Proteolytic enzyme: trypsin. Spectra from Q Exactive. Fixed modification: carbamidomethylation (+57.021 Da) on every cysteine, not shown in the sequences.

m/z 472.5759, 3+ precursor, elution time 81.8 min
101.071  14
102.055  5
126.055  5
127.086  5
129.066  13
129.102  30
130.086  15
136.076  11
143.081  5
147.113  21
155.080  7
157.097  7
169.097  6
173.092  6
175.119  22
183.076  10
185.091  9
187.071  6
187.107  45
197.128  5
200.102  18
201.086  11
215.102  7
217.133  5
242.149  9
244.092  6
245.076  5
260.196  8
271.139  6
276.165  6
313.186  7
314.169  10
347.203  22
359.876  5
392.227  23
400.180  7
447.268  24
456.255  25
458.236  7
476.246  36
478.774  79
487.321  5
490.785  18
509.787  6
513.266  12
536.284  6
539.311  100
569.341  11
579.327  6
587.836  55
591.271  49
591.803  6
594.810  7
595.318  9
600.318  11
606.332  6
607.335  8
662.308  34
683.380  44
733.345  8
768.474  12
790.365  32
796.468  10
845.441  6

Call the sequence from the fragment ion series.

The 3+ precursor ion, m/z 472.5759, has neutral mass 1414.706 Da.

Series: y; read from: C-terminus; start: water plus a proton (19.018):
y1 175.119: +156.101 = R
y2 276.165: +101.046 = T
y3 347.203: +71.038 = A
y4 476.246: +129.043 = E
y5 591.271: +115.025 = D
y6 662.308: +71.037 = A
y7 733.345: +71.037 = A
y8 790.365: +57.020 = G
Taking the last y ion from MH+ leaves 625.35 = an unread stretch

b ions in order from the N-terminus, measured from a proton (1.007):
b2 200.102: +199.095 = a gap (could be A + Q, in either order)
b3 271.139: +71.037 = A
b4 400.180: +129.041 = E
b5 513.266: +113.086 = L/I

Between the cleavages of b 513.266 and y 790.365, by the precursor mass: 113.09 = L/I

What the steps support is <gap 199.095>AELLGAADEATR; they leave the rest open. Any L could be I.

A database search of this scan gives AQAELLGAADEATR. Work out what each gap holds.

199.095: AQ, 199.096 by calculation
The peptide's calculated mass is 1414.705 Da.

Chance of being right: 0.99
Assigned peaks:
591.271	y5
476.246	y4
662.308	y6
790.365	y8
175.119	y1
347.203	y3
200.102	b2
101.071	imm(Q)
513.266	b5
183.076	b2-NH3
314.169	internal AEL
242.149	internal LGA
733.345	y7
458.236	y4-H2O
400.180	b4
313.186	internal LGAA
276.165	y2
271.139	b3
102.055	imm(E)